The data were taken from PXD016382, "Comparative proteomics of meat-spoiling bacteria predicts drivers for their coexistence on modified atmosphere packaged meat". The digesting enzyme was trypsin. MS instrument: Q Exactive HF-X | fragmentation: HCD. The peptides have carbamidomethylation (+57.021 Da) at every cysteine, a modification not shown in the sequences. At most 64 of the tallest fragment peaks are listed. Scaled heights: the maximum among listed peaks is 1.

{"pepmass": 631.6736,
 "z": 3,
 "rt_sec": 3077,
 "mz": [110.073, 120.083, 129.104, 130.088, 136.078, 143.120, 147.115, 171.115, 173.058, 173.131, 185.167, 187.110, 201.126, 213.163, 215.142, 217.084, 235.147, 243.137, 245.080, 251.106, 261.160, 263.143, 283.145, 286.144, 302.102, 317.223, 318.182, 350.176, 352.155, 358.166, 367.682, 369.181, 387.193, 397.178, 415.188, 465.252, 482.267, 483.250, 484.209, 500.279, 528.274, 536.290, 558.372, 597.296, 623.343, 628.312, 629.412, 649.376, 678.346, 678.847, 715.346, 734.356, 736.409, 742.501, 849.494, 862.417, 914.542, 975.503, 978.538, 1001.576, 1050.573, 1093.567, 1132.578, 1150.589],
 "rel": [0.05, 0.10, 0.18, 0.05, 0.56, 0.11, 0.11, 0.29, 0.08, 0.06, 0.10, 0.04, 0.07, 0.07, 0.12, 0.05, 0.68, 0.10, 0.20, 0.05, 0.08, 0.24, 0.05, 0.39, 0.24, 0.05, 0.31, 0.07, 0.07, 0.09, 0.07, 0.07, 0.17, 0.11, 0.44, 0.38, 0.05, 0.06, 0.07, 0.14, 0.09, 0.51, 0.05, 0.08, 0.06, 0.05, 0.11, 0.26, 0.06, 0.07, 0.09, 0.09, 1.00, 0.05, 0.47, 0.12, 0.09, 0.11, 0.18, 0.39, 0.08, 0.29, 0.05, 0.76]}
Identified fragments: y1+ at 147.115, y6+ at 628.312, y7+ at 715.346, y8+ at 862.417, y9+ at 975.503, b2+ at 263.143, b3+ at 350.176, y1-H2O+ at 129.104, y1-NH3+ at 130.088, y13-NH3++ at 678.847, a2+ at 235.147, H immonium at 110.073, F immonium at 120.083, Y immonium at 136.078
Peptide: VYSLGPTTVIFSGADTHK
How sure: 0.90
Mods: none; Error: +16.4 ppm; Bonds covered: 7 of 17; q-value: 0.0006; From protein: DUF1827 domain-containing protein (CKN69_08050, A0A2R7ZZC8); Residues whose order the peaks leave open: V1-Y2, L4-V9, G13-H17
Probably co-isolated: VYSGDIAAAVGLK, charge 2, m/z 632.36; its peaks: y3+ at 317.223, y6+ at 558.372, y10+ at 914.542, y11+ at 1001.576